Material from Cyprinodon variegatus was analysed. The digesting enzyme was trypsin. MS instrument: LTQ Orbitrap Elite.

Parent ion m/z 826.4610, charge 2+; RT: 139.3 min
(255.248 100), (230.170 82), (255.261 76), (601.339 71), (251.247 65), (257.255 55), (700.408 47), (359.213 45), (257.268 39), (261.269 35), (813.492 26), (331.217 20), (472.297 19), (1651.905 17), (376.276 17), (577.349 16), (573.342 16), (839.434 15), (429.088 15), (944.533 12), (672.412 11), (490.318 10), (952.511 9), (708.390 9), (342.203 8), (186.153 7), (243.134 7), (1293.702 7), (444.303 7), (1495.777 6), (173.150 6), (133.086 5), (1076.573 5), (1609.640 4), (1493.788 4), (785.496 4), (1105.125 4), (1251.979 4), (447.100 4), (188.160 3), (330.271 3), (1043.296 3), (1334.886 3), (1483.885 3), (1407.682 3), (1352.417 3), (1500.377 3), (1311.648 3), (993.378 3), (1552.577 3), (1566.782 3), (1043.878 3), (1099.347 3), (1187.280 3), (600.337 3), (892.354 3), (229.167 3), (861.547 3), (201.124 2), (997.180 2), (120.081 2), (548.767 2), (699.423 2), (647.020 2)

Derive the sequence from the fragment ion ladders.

Precursor (2+) at m/z 826.4610: neutral mass 1650.907 Da.

The y-ion series, read from the C-terminus, with a start of 19.018 (water plus a proton):
y1 376.276: +357.258 = K(+229.16)
y2 490.318: +114.042 = N
y3 577.349: +87.031 = S
y4 708.390: +131.041 = M
y5 839.434: +131.044 = M
y6 952.511: +113.077 = L/I
y? 1293.702: +341.191 = a gap (residues unknown)
From the last y ion up to MH+: 358.21 = E with the terminal +229.16

b fragments, read from the N-terminus, starting with one proton (1.007):
b1 359.213: +358.206 = E with the terminal +229.16
b2 472.297: +113.084 = L/I
b3 601.339: +129.042 = E
b4 700.408: +99.069 = V
b5 813.492: +113.084 = L/I
b6 944.533: +131.041 = M

So the match is [TMT6plex]-ELEVLMMSNK[TMT6plex], and its mass works out to 1650.909 Da. Telling L from I takes more than these masses.

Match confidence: high, 99%
Marked peaks:
230.170	tag ion
331.217	a1
342.203	internal-LEV
359.213	b1
376.276	y1
444.303	a2
472.297	b2
490.318	y2
573.342	a3
577.349	y3
601.339	b3
672.412	a4
700.408	b4
708.390	y4
785.496	a5
813.492	b5
839.434	y5
944.533	b6
952.511	y6
1293.702	y9